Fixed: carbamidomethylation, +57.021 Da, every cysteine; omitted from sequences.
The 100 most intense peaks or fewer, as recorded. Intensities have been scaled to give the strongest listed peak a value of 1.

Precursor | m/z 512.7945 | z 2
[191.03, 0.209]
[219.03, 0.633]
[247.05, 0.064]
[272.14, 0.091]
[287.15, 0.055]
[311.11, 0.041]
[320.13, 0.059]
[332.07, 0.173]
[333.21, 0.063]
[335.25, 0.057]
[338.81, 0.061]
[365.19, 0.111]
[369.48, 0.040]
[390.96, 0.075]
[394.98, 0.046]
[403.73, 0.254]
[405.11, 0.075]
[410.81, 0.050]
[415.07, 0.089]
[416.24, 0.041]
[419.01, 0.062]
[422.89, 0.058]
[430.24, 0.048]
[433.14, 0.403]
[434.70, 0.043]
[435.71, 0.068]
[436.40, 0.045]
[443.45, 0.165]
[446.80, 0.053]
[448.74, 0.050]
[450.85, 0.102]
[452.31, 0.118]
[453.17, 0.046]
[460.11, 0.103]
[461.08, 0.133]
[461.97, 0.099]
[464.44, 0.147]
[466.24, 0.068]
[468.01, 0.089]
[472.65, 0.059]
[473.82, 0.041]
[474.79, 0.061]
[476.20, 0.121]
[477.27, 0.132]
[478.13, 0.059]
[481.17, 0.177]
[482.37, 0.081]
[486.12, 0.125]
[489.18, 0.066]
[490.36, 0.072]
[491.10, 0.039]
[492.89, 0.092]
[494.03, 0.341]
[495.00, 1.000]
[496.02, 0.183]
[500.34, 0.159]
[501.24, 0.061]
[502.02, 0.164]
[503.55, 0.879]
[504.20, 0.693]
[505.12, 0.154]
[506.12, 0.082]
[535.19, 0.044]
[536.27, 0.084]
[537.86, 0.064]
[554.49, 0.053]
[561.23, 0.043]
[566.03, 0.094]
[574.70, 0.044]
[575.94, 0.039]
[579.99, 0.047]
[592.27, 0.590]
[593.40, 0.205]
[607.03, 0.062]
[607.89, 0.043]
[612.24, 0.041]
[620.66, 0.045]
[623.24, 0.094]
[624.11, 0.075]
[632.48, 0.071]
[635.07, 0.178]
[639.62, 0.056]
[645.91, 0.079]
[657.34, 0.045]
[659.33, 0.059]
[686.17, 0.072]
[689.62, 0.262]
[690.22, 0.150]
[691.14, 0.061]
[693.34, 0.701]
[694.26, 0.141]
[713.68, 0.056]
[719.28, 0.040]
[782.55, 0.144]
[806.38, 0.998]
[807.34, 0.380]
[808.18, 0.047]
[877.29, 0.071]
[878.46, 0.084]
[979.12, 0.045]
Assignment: FALTGAVFAK [confident]
Precursor error: -0.8 ppm | Order taken from the database: F1-A2, F8-A9
Interpreted peaks: 365.19 y3, 535.19 y5, 592.27 y6, 693.34 y7, 806.38 y8, 403.73 y8^2, 219.03 b2, 332.07 b3, 433.14 b4, 561.23 b6, 878.46 b9, 415.07 b4-H2O, 191.03 a2, 405.11 a4, 503.55 p-H2O^2, 593.40 y6 isotope, 694.26 y7 isotope

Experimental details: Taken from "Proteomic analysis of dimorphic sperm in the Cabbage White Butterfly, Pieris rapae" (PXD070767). Taxon: Pieris rapae rapae. Sample conditions: health: wild-caught adult male. Protein cleavage by trypsin. MS/MS on Orbitrap Fusion Lumos, fragmentation by CID. MS2 resolution: low (0.5 m/z tolerance).